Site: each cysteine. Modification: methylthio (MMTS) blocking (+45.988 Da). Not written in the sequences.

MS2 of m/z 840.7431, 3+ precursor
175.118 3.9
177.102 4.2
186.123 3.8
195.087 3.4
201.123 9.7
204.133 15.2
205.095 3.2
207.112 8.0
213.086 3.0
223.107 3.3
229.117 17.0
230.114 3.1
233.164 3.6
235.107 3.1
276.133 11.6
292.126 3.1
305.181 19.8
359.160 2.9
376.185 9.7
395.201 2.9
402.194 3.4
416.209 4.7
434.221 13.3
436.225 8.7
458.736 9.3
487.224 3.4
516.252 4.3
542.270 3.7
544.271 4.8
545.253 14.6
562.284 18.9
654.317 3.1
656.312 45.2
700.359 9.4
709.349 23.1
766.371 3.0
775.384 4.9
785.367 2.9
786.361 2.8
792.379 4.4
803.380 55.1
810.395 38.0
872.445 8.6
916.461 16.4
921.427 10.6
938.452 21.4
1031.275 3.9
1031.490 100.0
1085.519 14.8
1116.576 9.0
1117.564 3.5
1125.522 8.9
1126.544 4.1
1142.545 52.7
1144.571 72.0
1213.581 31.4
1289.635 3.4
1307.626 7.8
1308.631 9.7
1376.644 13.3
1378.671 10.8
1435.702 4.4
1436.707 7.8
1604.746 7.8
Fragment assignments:
204.133 y2
305.181 y3
434.221 y4
562.284 y5
709.349 y6
810.395 y7
938.452 y8
1085.519 y9
1142.545 y10
1213.581 y11
1376.644 y12
1604.746 y14
195.087 b2
395.201 b4
542.270 b5
656.312 b6
803.380 b7
402.194 b7^2
916.461 b8
458.736 b8^2
1031.490 b9
516.252 b9^2
1144.571 b10
1307.626 b11
654.317 b11^2
1378.671 b12
1435.702 b13
186.123 y2-18
416.209 y4-18
544.271 y5-18
545.253 y5-17
792.379 y7-18
921.427 y8-17
1125.522 y10-17
785.367 b7-18
786.361 b7-17
1289.635 b11-18
775.384 a7
1116.576 a10
177.102 GF-28 internal
201.123 LS internal
205.095 GF internal
207.112 SF-28 internal
229.117 ID internal
230.114 QT internal
235.107 SF internal
276.133 FQ internal
292.126 YAG internal
376.185 FID internal
1308.631 b11 M+1
Top candidate: HGLSFNFIDLYAGFQTFQETGK (99%)
Modifications: none; Formula: C118H166N28O34; Mass error: -1.8 ppm; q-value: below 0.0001; Protein: Homoisocitrate dehydrogenase, mitochondrial (LYS12, P40495); Protein positions: 53-74; Organism: Saccharomyces cerevisiae; Observed mass: 2519.207 Da; Order not fixed by the main ion series: H1-G2, L3-S4, G21-K22

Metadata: The sample is from Saccharomyces cerevisiae. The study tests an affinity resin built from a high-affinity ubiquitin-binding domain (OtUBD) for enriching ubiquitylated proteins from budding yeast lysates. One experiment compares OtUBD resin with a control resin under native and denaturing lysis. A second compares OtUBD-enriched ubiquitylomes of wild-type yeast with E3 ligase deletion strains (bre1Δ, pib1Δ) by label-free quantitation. Recorded for this sample: material: whole cell lysate, affinity pulldown eluate; medium: YPD; time: mid-exponential phase. The proteins underwent trypsin digestion. MS instrument: Q Exactive.